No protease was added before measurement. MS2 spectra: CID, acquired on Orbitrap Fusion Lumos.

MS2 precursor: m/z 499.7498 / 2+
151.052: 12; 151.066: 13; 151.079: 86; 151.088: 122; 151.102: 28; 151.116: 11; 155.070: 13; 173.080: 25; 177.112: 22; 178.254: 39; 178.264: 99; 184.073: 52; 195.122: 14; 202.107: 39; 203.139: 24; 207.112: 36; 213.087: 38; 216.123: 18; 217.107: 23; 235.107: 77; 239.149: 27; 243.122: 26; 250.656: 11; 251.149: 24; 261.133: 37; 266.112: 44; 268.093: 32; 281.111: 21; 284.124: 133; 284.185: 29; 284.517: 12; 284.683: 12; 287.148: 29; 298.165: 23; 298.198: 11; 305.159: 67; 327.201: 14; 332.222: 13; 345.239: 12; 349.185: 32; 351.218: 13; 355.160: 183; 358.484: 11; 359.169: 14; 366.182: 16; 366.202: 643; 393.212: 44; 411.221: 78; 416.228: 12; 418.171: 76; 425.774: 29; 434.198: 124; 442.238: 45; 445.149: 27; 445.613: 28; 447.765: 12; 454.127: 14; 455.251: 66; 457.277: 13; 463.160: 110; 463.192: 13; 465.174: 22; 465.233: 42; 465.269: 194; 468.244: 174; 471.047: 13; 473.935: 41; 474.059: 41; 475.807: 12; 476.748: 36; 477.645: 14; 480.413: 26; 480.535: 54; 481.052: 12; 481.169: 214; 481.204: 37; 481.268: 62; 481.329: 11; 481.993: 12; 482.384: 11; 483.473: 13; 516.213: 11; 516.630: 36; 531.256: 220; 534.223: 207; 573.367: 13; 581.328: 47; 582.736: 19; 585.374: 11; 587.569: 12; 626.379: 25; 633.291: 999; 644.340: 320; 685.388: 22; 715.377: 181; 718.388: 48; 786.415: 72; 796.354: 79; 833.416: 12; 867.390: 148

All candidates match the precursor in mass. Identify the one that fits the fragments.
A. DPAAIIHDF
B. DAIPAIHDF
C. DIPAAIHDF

The answer is DPAAIIHDF, option A. Matched fragment ions of the b and y series: 14 for A, 8 for B and 8 for C.

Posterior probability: 99%
Interpreted peaks: 281.111 (y2 +DF); 418.171 (y3 +H); 531.256 (y4 +I); 644.340 (y5 +I); 715.377 (y6 +A); 786.415 (y7 +A); 442.238 (y8++ +P); 213.087 (b2 +DP); 284.124 (b3 +A); 355.160 (b4 +A); 468.244 (b5 +I); 581.328 (b6 +I); 718.388 (b7 +H); 833.416 (b8 +D); 349.185 (y6-H2O++); 266.112 (b3-H2O)
Another precursor seems to contribute: TAM(+15.99)DVVYAL, 2+, precursor 499.75. Ions: 203.139 (y2); 366.202 (y3); 465.269 (y4); 534.223 (b5); 633.291 (b6); 796.354 (b7); 867.390 (b8)